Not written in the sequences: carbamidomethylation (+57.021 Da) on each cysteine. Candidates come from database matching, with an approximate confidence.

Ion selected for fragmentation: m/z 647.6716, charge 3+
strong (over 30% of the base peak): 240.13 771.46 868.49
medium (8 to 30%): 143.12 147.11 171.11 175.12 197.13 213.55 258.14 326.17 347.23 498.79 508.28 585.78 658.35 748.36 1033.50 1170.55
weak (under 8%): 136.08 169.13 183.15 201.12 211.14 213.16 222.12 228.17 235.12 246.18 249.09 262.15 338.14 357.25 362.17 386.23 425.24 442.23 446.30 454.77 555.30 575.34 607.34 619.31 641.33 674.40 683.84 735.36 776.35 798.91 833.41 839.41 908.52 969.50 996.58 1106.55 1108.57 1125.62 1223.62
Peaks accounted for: [(147.11, "y1 +K"), (246.18, "y2 +V"), (347.23, "y3 +T"), (446.30, "y4 +V"), (575.34, "y5 +E"), (674.40, "y6 +V"), (771.46, "y7 +P"), (386.23, "y7^2+"), (908.52, "y8 +H"), (454.77, "y8^2+"), (1223.62, "y11 +DAE"), (258.14, "b2 +KE"), (619.31, "b5 +TM[+15.9949]I"), (833.41, "b7 +VD"), (1033.50, "b9 +AE"), (1170.55, "b10 +H"), (585.78, "b10^2+"), (683.84, "b12^2+ +PV"), (748.36, "b13^2+ +E"), (228.17, "y2-H2O"), (240.13, "b2-H2O"), (442.23, "b4-CH4SO"), (1106.55, "b10-CH4SO"), (839.41, "b15-H2O^2+"), (169.13, "int. PV-CO"), (197.13, "int. PV"), (201.12, "int. VT"), (213.16, "int. IV"), (235.12, "int. HP"), (249.09, "int. TM[+15.9949]"), (326.17, "int. PVE"), (338.14, "int. AEH"), (362.17, "int. TM[+15.9949]I"), (425.24, "int. PVEV")]
Best match: KETM[+15.9949]IVDAEHPVEVTVK
Estimated confidence: 99%
Modifications: oxidation on M4 | Monoisotopic mass: 1939.9925 Da | Mass error: +0.3 ppm

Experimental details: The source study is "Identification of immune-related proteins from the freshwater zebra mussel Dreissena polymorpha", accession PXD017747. Material from Dreissena polymorpha was analysed. The study looks for immune proteins of the zebra mussel Dreissena polymorpha by exposing pooled hemolymph ex vivo for 4 h to the protozoan Cryptosporidium parvum or to RNA poly I:C (a virus mimic), against unexposed controls. Hemocytes and plasma were analysed separately by label-free shotgun proteomics, with five replicates per condition and compartment. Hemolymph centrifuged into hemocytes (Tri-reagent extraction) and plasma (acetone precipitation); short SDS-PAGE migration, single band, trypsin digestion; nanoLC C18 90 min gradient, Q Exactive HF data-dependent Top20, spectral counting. Cleaved with trypsin. The data come from Q Exactive HF.